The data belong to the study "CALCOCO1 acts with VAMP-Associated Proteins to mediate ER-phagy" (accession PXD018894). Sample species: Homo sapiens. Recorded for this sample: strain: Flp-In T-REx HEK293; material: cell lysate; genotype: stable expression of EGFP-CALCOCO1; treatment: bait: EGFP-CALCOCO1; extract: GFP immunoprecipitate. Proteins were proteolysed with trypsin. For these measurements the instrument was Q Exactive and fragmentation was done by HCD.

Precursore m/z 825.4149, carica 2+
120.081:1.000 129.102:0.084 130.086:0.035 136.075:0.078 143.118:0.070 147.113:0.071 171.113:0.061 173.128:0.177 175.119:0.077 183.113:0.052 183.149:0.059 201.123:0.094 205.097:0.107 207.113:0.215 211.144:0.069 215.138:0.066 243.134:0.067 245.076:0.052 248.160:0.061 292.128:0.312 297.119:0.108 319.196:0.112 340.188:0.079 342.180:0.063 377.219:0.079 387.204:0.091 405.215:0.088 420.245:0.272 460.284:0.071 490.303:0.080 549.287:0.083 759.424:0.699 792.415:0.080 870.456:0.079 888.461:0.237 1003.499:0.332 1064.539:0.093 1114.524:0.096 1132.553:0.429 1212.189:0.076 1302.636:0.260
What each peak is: y1+ +K (147.113); y2+ +T (248.160); y3+ +A (319.196); y4+ +T (420.245); y5+ +E (549.287); y7+ +PL (759.424); y8+ +E (888.461); y9+ +D (1003.499); y10+ +E (1132.553); y12+ +GL (1302.636); b2+ +LS (201.123); b4+ +FG (405.215); y1-H2O+ (129.102); y1-NH3+ (130.086); y8-H2O+ (870.456); y10-H2O+ (1114.524); b2-H2O+ (183.113); b4-H2O+ (387.204); a2+ (173.128); a4+ (377.219); internal GL-CO (143.118); internal GL (171.113); internal PL-CO (183.149); internal FG (205.097); internal PL (211.144); internal LE-CO (215.138); internal LE (243.134); internal ED (245.076); internal SFG (292.128); internal EPL (340.188); imm F (120.081)
Interpretation: LSFGLEDEPLETATK, probability 0.99
Chemical formula: C73H116N16O27
Mass error: -2.6 ppm
Share of listed intensity explained: 85%
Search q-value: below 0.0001
Protein's organism: Homo sapiens
Measured neutral mass: 1648.815 Da